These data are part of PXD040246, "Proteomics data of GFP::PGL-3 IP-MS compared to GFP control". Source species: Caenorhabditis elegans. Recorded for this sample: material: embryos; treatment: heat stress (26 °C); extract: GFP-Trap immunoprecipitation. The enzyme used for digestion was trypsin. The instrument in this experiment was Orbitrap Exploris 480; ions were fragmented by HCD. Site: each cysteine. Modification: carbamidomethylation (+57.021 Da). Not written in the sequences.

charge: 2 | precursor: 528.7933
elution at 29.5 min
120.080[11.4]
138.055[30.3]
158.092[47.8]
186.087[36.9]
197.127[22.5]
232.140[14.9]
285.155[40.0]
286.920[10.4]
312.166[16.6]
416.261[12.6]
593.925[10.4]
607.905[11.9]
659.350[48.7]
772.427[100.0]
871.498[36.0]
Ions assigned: 772.427 [y7+], 659.350 [y6+], 158.092 [a2+], 285.155 [b3+], 186.087 [b2+], 871.498 [y8+], 232.140 [y2+], 416.261 [y4+]
Match: NAVLNEAIGR, 0.99
Modifications: none
Bond coverage: 5 of 9
Protein match: Zinc transporter ZIP9 (zipt-9, Q9XVJ5)
Precursor neutral mass: 1055.572 Da
Residues the ladder does not order: N1-A2, N5-E6, A7-I8, G9-R10